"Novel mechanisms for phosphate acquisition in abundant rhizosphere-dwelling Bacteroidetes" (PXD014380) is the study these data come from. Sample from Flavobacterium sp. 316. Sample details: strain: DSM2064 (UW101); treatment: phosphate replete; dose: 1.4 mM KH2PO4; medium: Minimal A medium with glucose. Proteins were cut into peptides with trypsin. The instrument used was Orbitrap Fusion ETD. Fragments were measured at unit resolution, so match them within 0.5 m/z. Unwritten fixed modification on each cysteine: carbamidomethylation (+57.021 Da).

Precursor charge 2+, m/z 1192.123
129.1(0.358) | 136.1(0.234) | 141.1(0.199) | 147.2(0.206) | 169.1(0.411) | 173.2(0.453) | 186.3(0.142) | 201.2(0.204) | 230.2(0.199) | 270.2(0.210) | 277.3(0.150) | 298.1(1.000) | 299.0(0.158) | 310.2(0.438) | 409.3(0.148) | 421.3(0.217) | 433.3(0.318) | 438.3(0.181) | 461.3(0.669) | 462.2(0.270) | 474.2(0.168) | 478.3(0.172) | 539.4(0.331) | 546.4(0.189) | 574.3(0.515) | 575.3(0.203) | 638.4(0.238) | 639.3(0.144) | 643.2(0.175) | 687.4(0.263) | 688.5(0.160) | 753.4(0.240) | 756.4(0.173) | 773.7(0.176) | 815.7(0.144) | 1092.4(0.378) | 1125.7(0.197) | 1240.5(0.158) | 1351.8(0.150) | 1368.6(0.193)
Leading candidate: unidentified
Neutral mass: 2382.231 Da